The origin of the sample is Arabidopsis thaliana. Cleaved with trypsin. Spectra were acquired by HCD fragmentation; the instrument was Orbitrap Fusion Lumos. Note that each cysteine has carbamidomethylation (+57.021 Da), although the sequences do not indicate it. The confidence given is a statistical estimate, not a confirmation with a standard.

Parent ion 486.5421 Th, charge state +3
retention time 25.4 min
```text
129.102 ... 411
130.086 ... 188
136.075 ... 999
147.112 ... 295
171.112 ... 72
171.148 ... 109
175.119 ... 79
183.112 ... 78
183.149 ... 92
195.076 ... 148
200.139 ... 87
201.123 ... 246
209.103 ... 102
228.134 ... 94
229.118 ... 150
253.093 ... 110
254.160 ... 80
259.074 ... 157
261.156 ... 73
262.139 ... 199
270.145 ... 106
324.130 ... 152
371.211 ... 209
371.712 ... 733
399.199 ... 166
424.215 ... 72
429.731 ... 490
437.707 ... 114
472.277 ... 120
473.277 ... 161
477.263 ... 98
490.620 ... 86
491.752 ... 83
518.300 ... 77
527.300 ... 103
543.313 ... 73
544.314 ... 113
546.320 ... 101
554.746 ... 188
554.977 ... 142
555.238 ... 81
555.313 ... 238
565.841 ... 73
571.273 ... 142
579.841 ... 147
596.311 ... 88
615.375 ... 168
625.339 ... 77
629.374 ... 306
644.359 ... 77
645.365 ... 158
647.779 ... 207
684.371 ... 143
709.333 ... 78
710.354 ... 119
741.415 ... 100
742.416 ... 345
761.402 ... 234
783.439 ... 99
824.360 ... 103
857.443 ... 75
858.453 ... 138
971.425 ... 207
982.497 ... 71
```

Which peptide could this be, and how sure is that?
- YDAHFDYFHDK (secure)

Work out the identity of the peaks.
147.112 is y1; 262.139 is y2; 399.199 is y3; 709.333 is y5; 824.360 is y6; 971.425 is y7; 554.746 is y8 2+; 647.779 is y10 2+; 129.102 is y1-H2O; 130.086 is y1-NH3; 324.130 is int. DAH; 136.075 is imm Y

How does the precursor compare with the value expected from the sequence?
The m/z calculates to 486.5422, so the error is -0.2 ppm.

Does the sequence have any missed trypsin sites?
None were missed.

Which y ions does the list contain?
y1, y2, y3, y5, y6, y7, y8 and y10.

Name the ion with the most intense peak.
m/z 136.075: imm Y, the immonium ion of tyrosine.